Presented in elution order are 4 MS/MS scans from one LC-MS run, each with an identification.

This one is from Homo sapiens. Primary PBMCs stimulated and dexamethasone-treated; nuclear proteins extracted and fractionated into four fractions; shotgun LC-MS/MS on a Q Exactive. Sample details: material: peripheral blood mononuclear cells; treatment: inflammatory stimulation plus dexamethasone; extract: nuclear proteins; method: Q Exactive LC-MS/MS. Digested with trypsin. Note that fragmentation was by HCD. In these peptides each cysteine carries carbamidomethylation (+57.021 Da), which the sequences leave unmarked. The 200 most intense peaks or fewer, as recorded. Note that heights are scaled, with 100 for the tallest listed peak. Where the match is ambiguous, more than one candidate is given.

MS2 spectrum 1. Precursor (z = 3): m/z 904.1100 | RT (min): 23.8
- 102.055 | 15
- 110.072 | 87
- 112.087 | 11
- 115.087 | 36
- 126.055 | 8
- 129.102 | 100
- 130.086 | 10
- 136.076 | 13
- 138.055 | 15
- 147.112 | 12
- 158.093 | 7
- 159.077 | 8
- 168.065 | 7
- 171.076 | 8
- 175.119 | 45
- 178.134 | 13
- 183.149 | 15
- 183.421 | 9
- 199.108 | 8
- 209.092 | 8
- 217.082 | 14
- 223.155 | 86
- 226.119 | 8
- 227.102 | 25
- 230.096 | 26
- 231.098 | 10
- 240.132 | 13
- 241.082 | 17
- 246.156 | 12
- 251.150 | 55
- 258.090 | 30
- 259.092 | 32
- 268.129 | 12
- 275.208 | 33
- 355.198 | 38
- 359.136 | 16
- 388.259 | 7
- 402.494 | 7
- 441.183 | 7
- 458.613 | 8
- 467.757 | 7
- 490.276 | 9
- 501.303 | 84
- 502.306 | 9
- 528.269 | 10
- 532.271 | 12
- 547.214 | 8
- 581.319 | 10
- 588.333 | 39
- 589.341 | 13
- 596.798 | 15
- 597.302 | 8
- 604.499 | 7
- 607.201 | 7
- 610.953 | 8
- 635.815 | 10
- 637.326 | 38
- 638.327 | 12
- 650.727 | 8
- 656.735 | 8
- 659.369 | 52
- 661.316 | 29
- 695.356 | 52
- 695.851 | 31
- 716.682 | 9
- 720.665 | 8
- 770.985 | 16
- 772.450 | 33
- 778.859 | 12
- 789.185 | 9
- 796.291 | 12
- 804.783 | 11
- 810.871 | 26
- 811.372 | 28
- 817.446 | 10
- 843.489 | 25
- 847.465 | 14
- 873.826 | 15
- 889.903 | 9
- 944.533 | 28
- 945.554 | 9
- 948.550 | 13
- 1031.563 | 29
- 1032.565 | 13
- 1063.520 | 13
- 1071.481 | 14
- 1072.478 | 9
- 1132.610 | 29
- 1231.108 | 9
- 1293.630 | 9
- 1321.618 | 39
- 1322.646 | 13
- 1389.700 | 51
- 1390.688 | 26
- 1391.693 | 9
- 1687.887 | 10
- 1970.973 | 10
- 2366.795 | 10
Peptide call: HIKEEPLSEEEPCTSTAIASPEKK (99%)
Fragment ions: y1-H2O 129.102; imm(H) 110.072; a2 223.155; y4 501.303; b2 251.150; y6 659.369; y13²⁺ 695.356; y13 1389.700; b11 1321.618; y5 588.333; b5 637.326; int. PEK 355.198; y2 275.208; y7 772.450; int. EE 259.092; y13²⁺+i 695.851; int. PC 258.090; b11²⁺ 661.316; y10 1031.563; y11 1132.610; y9 944.533; int. PC-CO 230.096; y8 843.489; int. EP 227.102; int. EE-H2O 241.082; int. PCT 359.136; imm(E) 102.055; b10²⁺ 596.798; int. SE 217.082; b7 847.465; b9 1063.520; y10+i 1032.565; y5+i 589.341; y1 147.112; b9²⁺ 532.271; b5+i 638.327; int. EE-CO 231.098; y1-NH3 130.086; b4-H2O 490.276; y4+i 502.306; a11 1293.630; int. EP-CO 199.108; int. EP-H2O 209.092; int. PCTST 547.214; int. AS 159.077; b10²⁺+i 597.302; b8²⁺ 467.757

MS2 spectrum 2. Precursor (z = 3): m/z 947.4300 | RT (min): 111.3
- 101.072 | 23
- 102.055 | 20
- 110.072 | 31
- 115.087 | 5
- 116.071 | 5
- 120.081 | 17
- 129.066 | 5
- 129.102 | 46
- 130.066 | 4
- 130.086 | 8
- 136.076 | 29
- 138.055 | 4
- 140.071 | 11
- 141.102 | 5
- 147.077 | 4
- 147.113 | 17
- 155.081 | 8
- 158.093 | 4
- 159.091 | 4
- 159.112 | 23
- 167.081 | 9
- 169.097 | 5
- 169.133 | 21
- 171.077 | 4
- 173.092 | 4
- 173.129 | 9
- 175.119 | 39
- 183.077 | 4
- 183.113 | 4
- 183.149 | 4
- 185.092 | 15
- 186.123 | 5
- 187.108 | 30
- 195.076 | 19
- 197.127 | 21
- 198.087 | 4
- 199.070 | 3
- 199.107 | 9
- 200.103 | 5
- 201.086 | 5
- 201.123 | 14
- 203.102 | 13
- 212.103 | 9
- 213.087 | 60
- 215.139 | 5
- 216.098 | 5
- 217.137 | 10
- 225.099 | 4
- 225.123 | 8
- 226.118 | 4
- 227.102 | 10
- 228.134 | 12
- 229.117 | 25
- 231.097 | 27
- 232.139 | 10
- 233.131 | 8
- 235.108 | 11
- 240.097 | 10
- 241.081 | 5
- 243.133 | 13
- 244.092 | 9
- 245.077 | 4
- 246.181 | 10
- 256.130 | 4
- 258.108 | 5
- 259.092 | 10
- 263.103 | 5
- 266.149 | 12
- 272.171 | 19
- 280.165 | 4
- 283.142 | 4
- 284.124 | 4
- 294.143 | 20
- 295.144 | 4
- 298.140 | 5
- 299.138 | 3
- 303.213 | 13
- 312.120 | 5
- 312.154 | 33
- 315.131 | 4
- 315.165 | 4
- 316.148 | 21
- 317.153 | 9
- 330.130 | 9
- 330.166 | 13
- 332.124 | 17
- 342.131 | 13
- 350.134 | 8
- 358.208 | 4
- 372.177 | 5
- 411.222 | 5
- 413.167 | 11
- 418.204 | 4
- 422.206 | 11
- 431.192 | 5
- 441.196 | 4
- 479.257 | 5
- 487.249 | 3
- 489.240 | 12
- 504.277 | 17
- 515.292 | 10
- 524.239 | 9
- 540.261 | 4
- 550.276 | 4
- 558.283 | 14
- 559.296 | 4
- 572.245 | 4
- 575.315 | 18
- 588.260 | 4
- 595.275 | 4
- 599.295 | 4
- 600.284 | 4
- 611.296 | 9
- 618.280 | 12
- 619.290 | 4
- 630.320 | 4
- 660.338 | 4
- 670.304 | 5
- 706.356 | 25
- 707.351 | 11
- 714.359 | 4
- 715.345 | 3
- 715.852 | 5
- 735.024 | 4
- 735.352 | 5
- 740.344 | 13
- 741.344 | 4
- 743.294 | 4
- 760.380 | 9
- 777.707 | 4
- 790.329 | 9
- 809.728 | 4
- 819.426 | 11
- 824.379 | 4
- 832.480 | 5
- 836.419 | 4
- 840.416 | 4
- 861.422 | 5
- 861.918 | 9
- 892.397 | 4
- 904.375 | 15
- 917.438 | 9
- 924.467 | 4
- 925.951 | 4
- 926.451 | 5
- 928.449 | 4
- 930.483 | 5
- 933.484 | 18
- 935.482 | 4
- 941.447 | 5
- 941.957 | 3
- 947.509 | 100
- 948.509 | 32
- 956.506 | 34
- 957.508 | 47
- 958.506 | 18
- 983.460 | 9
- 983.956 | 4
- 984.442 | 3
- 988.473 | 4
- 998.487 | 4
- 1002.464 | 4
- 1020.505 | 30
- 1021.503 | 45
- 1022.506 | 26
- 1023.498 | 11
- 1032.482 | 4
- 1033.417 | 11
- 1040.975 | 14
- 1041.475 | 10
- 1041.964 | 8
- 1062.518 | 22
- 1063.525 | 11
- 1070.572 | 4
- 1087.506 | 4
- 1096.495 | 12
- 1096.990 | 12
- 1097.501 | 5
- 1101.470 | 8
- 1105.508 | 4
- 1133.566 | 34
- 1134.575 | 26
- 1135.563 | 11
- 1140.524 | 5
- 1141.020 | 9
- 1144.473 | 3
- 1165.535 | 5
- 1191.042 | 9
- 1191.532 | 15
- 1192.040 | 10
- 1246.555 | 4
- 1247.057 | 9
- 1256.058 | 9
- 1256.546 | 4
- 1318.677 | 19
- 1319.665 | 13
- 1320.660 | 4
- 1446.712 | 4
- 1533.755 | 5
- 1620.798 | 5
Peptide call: ETVETAQ[+0.9840]DDETSSQGKAENIMASLER (95%)
Fragment ions: b2-H2O 213.087; y1 175.119; y10 1133.566; b3-H2O 312.154; b2 231.097; y10+i 1134.575; y6 706.356; imm(Q) 101.072; y9 1062.518; a1 102.055; y12 1318.677; y8 933.484; y5 575.315; y4 504.277; y22²⁺ 1191.532; y19²⁺ 1040.975; y5-NH3 558.283; b3 330.166; a2 203.102; y20-H2O²⁺+i 1096.990; y20-H2O²⁺ 1096.495; y9+i 1063.525; y22²⁺+i 1192.040; y19²⁺+i 1041.475; y18²⁺ 983.460; y23²⁺ 1256.058; y21²⁺ 1141.020; y23-H2O²⁺ 1247.057; y17-NH3²⁺ 917.438; y16²⁺+i 861.918; y16²⁺ 861.422; y20-H2O²⁺+2i 1097.501; y15 1620.798; y17²⁺+i 926.451; y14 1533.755; y1-NH3 158.093; y17²⁺ 925.951; b4-H2O 441.196; y18²⁺+i 983.956; int. AEN 315.131; y20²⁺ 1105.508; y4-NH3 487.249

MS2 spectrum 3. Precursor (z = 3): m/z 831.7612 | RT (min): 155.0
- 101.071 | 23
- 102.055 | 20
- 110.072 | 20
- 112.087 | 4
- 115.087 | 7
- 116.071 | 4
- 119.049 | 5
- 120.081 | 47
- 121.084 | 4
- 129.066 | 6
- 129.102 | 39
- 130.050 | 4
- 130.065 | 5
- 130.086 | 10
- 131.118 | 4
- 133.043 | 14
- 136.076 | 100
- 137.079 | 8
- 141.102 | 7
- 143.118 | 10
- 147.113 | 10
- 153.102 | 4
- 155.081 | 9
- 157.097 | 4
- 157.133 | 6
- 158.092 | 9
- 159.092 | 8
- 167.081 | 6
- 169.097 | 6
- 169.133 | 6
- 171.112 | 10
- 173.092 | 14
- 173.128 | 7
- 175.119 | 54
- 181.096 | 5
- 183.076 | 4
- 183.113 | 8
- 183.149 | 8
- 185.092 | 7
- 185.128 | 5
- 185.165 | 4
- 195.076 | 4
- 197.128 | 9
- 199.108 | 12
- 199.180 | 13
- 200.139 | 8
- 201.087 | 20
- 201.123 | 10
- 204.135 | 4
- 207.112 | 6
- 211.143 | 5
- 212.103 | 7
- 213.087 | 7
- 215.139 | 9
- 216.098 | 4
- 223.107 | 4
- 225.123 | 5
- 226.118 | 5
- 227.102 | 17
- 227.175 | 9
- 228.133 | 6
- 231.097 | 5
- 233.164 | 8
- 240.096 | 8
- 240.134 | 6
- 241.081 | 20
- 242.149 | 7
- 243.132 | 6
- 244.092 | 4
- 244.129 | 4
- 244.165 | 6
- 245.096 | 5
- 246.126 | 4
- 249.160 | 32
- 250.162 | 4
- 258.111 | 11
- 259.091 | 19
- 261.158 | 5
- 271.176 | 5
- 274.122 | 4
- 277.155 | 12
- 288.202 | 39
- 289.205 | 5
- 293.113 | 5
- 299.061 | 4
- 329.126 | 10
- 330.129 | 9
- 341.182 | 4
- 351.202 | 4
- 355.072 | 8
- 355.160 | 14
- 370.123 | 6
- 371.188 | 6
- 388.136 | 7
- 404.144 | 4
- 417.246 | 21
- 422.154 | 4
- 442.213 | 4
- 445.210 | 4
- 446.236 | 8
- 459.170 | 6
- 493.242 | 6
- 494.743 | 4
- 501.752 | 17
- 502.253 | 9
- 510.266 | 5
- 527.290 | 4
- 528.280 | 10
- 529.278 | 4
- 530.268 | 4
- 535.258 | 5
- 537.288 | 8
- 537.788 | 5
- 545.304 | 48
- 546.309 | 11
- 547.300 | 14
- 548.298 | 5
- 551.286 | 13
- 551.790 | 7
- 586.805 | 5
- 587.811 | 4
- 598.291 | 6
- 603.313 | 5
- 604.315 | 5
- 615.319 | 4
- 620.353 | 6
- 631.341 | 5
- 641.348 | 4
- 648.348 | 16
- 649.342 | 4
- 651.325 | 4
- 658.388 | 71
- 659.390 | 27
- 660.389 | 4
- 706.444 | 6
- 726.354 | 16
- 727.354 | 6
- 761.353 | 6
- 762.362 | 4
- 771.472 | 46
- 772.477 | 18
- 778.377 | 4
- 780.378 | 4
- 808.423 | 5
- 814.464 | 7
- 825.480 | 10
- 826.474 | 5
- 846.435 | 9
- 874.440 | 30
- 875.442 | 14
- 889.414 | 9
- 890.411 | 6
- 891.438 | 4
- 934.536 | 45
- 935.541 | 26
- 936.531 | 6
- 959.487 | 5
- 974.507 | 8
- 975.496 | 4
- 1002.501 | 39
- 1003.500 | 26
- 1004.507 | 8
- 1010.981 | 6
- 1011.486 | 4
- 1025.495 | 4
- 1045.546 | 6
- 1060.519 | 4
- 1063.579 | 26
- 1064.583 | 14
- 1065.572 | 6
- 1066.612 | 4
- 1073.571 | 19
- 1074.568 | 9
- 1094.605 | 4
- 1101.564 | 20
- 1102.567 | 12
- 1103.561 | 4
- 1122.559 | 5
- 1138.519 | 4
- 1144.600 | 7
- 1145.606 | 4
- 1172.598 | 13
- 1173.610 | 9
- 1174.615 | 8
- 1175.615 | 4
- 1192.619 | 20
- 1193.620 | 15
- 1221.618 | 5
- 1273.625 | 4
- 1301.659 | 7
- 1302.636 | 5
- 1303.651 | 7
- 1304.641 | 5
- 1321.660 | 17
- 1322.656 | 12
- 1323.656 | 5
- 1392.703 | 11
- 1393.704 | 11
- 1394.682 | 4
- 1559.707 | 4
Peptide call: LYNRTPEQVAEEEYLLQELR (99%)
Fragment ions: imm(Y) 136.076; y5 658.388; y1 175.119; y4 545.304; y6 771.472; y7 934.536; y2 288.202; b8 1002.501; a2 249.160; b7 874.440; y5+i 659.390; y8 1063.579; y7+i 935.541; b8+i 1003.500; imm(Q) 101.071; y3 417.246; y9 1192.619; int. AE 201.087; imm(E) 102.055; int. EE-H2O 241.081; b9 1101.564; a9 1073.571; int. EE 259.091; y6+i 772.477; int. PE 227.102; b8²⁺ 501.752; y10 1321.660; b5 648.348; y9+i 1193.620; int. AE-CO 173.092; b4 547.300; y8+i 1064.583; b7+i 875.442; int. PEQ 355.160; b10 1172.598; b9²⁺ 551.286; int. LL-CO 199.180; b2 277.155; y10+i 1322.656; int. TP 199.108; b9+i 1102.567; y4+i 546.309; y11 1392.703; int. EQ 258.111; y11+i 1393.704; y4-NH3 528.280; int. VA 171.112; int. VA-CO 143.118; b8²⁺+i 502.253; int. EL-CO 215.139; y1-NH3 158.092; int. AEE 330.129; b10+i 1173.610; a9+i 1074.568; int. LL 227.175; b8+2i 1004.507; b10+2i 1174.615; a8 974.507; imm(Y)+i 137.079; int. QV-CO 200.139; int. EQ-H2O 240.096; int. EEE 388.136; int. LQ 242.149; b11 1301.659; y10-H2O 1303.651; b9²⁺+i 551.790; a5 620.353; int. EL 243.132; int. QV 228.133; int. EEE-H2O 370.123; b8-NH3²⁺ 493.242; int. AEEE 459.170; int. TP-H2O 181.096; y2+i 289.205; int. EY 293.113; y2-NH3 271.176; b10²⁺ 586.805; int. EE-CO 231.097; int. EL-H2O 225.123; y10+2i 1323.656; b11²⁺ 651.325; int. EEY 422.154; int. AE-H2O 183.076; y4-H2O 527.290; int. EEY-H2O 404.144; a2+i 250.162; imm(R-NH3) 112.087; b10+3i 1175.615; y5+2i 660.389; b9+2i 1103.561; b4-NH3 530.268; b13²⁺ 780.378

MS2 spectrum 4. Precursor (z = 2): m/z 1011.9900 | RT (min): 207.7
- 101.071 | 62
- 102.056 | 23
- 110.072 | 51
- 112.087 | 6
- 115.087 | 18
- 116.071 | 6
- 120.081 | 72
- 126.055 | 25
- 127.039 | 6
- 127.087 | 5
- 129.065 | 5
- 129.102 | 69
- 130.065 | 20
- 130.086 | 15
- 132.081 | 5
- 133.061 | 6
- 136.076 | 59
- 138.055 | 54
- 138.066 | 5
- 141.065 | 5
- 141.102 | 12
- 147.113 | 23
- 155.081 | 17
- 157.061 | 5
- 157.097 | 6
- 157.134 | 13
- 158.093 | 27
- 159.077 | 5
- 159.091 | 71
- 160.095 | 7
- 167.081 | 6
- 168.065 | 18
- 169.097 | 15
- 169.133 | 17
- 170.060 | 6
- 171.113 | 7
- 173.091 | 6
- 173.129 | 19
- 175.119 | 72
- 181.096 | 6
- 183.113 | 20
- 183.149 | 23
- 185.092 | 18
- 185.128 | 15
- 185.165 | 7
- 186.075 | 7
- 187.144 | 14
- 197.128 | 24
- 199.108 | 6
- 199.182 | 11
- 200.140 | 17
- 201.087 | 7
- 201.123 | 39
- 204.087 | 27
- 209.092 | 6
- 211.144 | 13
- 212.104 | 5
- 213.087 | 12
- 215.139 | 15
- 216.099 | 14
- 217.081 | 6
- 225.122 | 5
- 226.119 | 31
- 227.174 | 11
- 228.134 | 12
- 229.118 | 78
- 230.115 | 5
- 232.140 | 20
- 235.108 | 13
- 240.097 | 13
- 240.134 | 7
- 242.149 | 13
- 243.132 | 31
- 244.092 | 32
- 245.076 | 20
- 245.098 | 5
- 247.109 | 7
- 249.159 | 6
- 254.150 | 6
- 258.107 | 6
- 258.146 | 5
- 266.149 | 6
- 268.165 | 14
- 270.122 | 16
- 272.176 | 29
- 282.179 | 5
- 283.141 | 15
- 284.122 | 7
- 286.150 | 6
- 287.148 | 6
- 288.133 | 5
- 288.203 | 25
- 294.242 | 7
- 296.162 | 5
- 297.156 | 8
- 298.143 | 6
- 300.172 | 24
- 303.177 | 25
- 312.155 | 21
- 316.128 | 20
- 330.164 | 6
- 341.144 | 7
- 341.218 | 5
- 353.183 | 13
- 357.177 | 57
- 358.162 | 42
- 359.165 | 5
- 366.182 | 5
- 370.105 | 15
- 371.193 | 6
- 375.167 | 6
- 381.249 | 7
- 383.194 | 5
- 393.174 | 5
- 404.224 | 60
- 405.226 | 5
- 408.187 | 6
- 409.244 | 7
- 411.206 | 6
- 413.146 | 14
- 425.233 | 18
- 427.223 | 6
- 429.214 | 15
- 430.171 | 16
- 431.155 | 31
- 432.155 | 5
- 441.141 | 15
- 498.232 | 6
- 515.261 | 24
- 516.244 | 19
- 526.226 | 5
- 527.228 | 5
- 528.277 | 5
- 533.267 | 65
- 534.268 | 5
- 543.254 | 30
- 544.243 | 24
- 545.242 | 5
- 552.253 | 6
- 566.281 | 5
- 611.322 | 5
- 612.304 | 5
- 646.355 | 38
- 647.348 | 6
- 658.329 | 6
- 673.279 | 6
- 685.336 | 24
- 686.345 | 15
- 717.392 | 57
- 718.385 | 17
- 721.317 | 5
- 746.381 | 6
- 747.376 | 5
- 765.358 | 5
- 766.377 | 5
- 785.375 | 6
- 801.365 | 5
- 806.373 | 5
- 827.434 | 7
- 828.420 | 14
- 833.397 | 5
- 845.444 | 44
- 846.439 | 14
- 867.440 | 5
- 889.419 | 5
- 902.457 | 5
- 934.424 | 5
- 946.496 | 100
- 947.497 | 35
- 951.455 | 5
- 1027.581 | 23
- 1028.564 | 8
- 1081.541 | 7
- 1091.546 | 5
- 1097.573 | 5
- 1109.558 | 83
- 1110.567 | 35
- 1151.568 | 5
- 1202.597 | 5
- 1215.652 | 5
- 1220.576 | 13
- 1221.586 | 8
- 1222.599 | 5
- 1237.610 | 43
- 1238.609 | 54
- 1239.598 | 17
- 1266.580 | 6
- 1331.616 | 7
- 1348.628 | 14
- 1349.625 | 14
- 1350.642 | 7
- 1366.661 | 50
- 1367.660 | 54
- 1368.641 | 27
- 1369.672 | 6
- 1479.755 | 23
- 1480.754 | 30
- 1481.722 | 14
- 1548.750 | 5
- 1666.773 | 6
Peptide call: IDQ[+0.9840]WLEQYTQAIETAGR (95%)
Fragment ions: y9 946.496; y10 1109.558; b2 229.118; y1 175.119; imm(W) 159.091; y5 533.267; imm(Q) 101.071; y4 404.224; imm(Y) 136.076; y7 717.392; y11+i 1238.609; y12+i 1367.660; y12 1366.661; y8 845.444; y11 1237.610; b3 358.162; a2 201.123; y6 646.355; y9+i 947.497; y10+i 1110.567; int. LE 243.132; int. DQ[+0.9840]W 431.155; y13+i 1480.754; int. WL-CO 272.176; y1-NH3 158.093; y3 303.177; b4 544.243; y5-H2O 515.261; int. WL 300.172; y13 1479.755; imm(E) 102.056; int. DQ[+0.9840] 245.076; int. Q[+0.9840]W 316.128; y2 232.140; y5-NH3 516.244; int. TA-H2O 155.081; int. LE-CO 215.139; int. AI 185.128; int. Q[+0.9840]WL 429.214; y12-NH3 1349.625; y8-NH3 828.420; y8+i 846.439; int. AI-CO 157.134; y11-NH3 1220.576; int. EQ-H2O 240.097; int. LEQ-H2O 353.183; y11-NH3+i 1221.586; y8-H2O 827.434; imm(W)+i 160.095; int. EQ 258.107; imm(R-NH3) 112.087; int. LEQ 371.193; int. DQ[+0.9840]-CO 217.081; y3-NH3 286.150; int. TA 173.091; a3 330.164; b4+i 545.242; y11-NH3+2i 1222.599; int. AG 129.065; y15-NH3²⁺ 889.419; int. TQ 230.115; b3+i 359.165; b4-H2O 526.226; int. Q[+0.9840]W-CO 288.133; y5+i 534.268; int. DQ[+0.9840]W+i 432.155; int. TQ-H2O 212.104; y4+i 405.226; int. LE-H2O 225.122; y10-H2O 1091.546